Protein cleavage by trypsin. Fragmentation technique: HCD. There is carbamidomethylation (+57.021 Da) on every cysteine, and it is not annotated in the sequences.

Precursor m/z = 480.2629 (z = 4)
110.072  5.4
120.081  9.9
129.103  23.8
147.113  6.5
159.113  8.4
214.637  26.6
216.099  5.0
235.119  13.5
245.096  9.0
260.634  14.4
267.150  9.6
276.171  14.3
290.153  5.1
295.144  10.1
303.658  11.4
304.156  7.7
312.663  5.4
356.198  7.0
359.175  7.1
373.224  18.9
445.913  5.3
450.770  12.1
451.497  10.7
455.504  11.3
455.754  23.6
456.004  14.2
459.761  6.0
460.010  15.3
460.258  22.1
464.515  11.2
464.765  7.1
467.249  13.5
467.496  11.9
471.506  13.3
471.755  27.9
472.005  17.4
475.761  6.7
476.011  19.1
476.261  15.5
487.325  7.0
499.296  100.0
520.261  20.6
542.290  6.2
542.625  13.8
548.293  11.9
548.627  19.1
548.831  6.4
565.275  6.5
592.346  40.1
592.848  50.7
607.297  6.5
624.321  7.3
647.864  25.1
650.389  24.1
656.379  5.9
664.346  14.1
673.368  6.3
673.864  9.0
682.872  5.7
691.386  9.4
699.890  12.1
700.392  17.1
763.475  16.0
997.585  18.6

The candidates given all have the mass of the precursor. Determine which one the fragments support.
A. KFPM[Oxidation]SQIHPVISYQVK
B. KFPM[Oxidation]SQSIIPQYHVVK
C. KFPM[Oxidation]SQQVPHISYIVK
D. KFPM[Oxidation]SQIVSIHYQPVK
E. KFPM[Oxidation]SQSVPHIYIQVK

Candidate E: KFPM[Oxidation]SQSVPHIYIQVK.

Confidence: firm
Ion assignments:
  110.072 H immonium
  120.081 F immonium
  129.103 y1-H2O
  147.113 y1
  216.099 int. SQ
  235.119 int. PH
  245.096 int. PM[Oxidation]
  260.634 b4^2
  276.171 b2
  295.144 b5-H2O^2
  356.198 b3-NH3
  359.175 b6-H2O^2
  373.224 b3
  450.770 y7^2
  475.761 precursor-H2O^4
  476.011 precursor-NH3^4
  476.261 precursor-NH3^4 iso1
  487.325 y4
  499.296 y8^2
  520.261 b4
  548.293 y14^3
  548.627 y14^3 iso1
  548.831 y9^2
  592.346 y10^2
  592.848 y10^2 iso1
  607.297 b5
  647.864 y11-NH3^2
  650.389 y5
  656.379 y11^2
  699.890 y12^2
  700.392 y12^2 iso1
  763.475 y6
  997.585 y8